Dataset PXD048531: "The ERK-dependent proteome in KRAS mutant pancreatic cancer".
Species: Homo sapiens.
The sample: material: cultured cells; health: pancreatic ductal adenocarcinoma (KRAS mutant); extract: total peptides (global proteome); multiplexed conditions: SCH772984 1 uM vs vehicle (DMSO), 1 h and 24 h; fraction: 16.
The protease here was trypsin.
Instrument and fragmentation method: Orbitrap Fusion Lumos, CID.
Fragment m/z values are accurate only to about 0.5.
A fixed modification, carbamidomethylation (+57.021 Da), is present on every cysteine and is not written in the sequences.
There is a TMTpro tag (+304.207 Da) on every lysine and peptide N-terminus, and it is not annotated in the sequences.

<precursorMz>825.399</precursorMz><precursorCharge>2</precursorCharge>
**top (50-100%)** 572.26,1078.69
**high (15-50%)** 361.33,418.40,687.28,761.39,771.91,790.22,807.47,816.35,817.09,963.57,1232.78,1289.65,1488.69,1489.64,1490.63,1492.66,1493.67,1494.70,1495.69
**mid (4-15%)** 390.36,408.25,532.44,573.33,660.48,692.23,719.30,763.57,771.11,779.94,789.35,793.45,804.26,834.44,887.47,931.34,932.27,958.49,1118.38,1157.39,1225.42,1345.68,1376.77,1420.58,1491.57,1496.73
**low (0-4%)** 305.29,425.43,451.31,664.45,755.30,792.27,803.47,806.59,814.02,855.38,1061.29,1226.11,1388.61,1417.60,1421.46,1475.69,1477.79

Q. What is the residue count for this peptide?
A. 11 amino acid residues.

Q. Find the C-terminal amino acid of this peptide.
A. The residue is arginine (R).

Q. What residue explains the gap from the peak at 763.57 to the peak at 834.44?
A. Gap of 70.87 observed, consistent with residue mass 71.04 for alanine (A).

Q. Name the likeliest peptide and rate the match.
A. LNCAAEDFYSR
Confidence: confident
Other contenders: nothing close

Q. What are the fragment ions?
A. y4+ 572.26 | b7+ 1078.69 | y6+ 816.35 | y10+ 1232.78 | b6+ 963.57 | y5+ 687.28 | b1+ 418.40 | b4+ 763.57 | y4+ isotope 573.33 | b8+ 1225.42 | b5+ 834.44 | y9+ 1118.38 | a1+ 390.36 | b2+ 532.44 | y7+ 887.47 | y8+ 958.49 | y3-NH3+ 408.25 | b9+ 1388.61 | y3+ 425.43 | b10+ 1475.69 | a3+ 664.45 | a5+ 806.59

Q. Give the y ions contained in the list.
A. y3, y4, y5, y6, y7, y8, y9 and y10.

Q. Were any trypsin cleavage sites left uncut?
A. Count: 0.

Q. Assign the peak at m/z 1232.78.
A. The identity of the m/z 1232.78 peak is y10+: the last 10 residues (NCAAEDFYSR), charge 1+.

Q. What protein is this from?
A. Protein zwilch homolog (ZWILCH, Q9H900), residues 5 to 15.